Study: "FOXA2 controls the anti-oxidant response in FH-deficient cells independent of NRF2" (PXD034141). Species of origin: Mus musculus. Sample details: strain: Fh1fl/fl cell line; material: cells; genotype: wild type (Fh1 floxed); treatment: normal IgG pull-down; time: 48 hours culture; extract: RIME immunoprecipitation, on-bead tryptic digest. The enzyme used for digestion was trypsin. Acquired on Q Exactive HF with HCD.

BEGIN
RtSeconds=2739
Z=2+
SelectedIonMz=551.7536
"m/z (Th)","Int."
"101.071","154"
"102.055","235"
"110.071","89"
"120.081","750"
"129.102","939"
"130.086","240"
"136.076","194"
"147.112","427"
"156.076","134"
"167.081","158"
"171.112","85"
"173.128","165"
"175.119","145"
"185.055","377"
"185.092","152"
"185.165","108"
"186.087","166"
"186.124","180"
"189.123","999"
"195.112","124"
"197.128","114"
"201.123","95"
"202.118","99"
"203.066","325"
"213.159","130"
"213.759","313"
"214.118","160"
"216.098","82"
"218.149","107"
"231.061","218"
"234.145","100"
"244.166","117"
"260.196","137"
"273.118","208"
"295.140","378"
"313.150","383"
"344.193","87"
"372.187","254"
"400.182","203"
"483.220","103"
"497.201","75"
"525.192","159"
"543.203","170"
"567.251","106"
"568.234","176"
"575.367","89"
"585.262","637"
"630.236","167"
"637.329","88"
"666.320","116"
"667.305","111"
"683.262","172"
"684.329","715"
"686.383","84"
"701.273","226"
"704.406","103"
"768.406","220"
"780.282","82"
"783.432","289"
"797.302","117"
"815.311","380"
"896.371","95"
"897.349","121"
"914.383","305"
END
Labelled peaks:
* 189.123 = y2
* 231.061 = b2
* 543.203 = b5
* 630.236 = b6
* 701.273 = b7
* 815.311 = b8
* 914.383 = b9
* 171.112 = y2-H2O
* 525.192 = b5-H2O
* 683.262 = b7-H2O
* 797.302 = b8-H2O
* 896.371 = b9-H2O
* 897.349 = b9-NH3
* 203.066 = a2
* 273.118 = SAN internal
* 295.140 = PSQ-H2O internal
* 313.150 = PSQ internal
* 372.187 = SANV internal
* 400.182 = PSQS internal
* 585.262 = PSQSAN internal
* 101.071 = Imm-Q
Assignment: DDPSQSANVLG
Confidence: high, 99%
Formula: C44H71N13O20 | Calculated monoisotopic mass: 1101.4938 Da | Precursor mass error: -1.1 ppm | Share of listed intensity explained: 40% | Backbone bonds with an ion: 6 of 10 | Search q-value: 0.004 | Protein match: Immunoglobulin G-binding protein A (spa, P38507) | Measured neutral mass: 1101.493 Da | Cleavage: one end was not made by the enzyme | Residues the ladder does not order: P3-Q5, L10-G11